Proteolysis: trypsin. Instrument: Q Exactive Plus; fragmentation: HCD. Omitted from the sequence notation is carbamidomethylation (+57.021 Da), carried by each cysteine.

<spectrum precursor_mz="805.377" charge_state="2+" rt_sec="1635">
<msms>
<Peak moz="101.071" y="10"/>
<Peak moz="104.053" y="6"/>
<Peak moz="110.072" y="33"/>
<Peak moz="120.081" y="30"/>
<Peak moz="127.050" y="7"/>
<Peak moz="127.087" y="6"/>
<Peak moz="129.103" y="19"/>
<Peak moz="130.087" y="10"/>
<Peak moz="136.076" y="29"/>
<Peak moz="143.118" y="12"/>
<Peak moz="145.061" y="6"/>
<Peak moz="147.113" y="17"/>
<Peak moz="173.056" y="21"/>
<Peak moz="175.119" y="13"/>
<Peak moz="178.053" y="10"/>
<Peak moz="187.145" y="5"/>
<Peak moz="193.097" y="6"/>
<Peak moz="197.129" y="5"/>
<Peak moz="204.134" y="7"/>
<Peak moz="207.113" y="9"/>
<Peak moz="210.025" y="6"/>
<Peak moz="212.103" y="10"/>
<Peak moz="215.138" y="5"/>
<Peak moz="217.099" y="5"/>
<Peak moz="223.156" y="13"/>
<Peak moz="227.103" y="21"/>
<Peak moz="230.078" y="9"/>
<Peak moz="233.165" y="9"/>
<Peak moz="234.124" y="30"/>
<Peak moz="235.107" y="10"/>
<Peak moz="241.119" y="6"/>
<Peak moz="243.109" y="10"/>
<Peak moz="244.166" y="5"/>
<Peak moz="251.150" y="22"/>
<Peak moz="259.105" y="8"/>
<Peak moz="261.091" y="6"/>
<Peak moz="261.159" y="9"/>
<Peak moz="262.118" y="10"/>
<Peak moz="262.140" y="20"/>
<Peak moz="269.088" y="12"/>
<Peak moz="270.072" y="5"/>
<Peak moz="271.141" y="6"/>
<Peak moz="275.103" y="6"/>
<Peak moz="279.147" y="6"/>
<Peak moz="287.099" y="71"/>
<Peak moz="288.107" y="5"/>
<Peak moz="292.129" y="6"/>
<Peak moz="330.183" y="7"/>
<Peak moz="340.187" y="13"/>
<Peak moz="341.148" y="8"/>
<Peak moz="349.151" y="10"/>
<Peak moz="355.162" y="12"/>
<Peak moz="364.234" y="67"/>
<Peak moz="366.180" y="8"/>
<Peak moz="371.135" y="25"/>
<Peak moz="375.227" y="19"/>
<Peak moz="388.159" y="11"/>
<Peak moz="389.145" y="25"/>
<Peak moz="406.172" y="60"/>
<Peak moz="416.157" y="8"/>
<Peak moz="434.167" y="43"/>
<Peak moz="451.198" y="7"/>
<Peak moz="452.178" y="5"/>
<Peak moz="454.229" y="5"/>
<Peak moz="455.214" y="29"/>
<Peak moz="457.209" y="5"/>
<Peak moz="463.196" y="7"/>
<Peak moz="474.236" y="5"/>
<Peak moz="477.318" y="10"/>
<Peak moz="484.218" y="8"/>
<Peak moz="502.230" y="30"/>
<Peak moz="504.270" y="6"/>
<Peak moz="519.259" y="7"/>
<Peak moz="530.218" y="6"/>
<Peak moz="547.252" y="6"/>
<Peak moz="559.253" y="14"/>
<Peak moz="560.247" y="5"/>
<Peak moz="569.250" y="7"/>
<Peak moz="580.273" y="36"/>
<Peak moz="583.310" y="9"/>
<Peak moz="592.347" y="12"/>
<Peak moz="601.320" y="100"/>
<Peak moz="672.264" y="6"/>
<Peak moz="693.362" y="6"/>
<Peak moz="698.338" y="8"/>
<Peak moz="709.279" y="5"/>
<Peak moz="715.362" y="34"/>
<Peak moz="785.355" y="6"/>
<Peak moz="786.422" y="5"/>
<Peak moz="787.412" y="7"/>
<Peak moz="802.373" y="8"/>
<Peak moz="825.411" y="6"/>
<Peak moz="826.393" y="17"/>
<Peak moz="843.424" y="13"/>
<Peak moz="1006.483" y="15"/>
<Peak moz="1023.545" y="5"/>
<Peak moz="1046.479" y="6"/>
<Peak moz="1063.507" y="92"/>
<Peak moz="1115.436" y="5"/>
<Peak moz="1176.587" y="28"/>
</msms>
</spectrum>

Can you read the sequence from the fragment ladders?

Neutral precursor mass: 1608.739 Da, from m/z 805.377 at charge 2+.

Reading the y ions from the C-terminus, with water plus a proton (19.018) as the start:
y1 147.113: +128.095 = K
y2 262.140: +115.027 = D
y3 375.227: +113.087 = L/I
y4 504.270: +129.043 = E
y5 601.320: +97.050 = P
y6 715.362: +114.042 = N
y7 843.424: +128.062 = Q
y8 1006.483: +163.059 = Y
y9 1063.507: +57.024 = G
y10 1176.587: +113.080 = L/I
The gap from the last y ion to the whole peptide (MH+) is 433.16, which corresponds to residues left unassigned

We read the b series from the N-terminus, starting from a proton (1.007):
b2 173.056: +172.049 = a gap, perhaps D + G
b3 287.099: +114.043 = N
b4 434.167: +147.068 = F
b5 547.252: +113.085 = L/I

That gives {172.049}NFLGYQNPELDK; these steps do not settle the rest. Each L may be isoleucine.

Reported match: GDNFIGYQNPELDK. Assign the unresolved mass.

- GD: calculated 172.048, observed 172.049
Its calculated mass is 1608.742 Da, and the precursor gives 1608.739.

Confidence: 0.99
Explained peaks:
mz,ion
601.320,y5
1063.507,y9
287.099,b3
406.172,a4
434.167,b4
715.362,y6
234.124,int(NF-CO)
120.081,imm(F)
136.076,imm(Y)
455.214,int(PELD)
1176.587,y10
173.056,b2
227.103,int(PE)
262.140,y2
129.103,y1-H2O
375.227,y3
826.393,y7-NH3
147.113,y1
1006.483,y8
340.187,int(PEL)
843.424,y7
269.088,b3-H2O
101.071,imm(Q)
243.109,int(QN)
130.087,y1-NH3
212.103,int(NP)
262.118,int(NF)
349.151,int(GYQ)
261.159,int(FI)
583.310,y5-H2O
233.165,int(FI-CO)
230.078,int(DN)
698.338,y6-NH3
341.148,int(NPE)
259.105,a3
416.157,b4-H2O
463.196,int(GYQN)
519.259,a5
825.411,y7-H2O
504.270,y4
1046.479,y9-NH3
292.129,int(YQ)
145.061,a2
547.252,b5
454.229,int(NPEL)
270.072,b3-NH3